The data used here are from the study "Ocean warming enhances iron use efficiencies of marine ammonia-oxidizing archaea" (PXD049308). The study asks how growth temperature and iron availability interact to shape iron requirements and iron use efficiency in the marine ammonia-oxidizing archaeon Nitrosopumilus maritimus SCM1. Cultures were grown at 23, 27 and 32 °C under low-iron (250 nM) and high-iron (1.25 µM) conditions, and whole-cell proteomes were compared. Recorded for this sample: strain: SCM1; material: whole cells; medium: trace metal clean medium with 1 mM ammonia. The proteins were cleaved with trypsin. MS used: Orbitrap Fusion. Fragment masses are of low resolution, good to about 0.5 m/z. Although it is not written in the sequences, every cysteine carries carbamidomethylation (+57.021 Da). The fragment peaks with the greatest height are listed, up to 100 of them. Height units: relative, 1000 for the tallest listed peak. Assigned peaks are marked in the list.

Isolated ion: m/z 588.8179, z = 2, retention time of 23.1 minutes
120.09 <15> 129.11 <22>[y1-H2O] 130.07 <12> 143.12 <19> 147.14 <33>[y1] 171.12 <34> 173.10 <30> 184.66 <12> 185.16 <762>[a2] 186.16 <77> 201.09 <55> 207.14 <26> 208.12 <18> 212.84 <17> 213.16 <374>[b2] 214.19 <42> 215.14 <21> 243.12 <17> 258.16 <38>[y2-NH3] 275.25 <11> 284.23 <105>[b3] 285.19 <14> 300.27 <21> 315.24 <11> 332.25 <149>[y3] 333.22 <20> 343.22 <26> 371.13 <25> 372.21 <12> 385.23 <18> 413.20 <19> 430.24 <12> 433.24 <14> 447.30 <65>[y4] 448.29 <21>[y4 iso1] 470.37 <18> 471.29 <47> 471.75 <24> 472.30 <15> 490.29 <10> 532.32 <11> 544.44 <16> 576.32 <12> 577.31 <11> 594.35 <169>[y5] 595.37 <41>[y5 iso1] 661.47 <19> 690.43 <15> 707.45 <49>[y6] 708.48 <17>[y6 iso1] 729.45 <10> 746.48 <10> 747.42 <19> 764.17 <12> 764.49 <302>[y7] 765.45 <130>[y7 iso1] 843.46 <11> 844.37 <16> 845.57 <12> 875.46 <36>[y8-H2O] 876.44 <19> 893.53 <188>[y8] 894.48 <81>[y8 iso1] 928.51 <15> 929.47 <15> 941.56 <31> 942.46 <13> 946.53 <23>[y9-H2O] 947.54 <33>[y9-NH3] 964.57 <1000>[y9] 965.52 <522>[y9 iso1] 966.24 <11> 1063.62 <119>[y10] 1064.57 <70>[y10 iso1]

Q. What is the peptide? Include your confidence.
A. {"IVAEGIFDGQK": "99%"}

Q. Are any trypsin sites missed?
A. Missed sites: 0.

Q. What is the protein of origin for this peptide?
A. Translation initiation factor 5A (eif5a, A9A212), residues 49 to 59.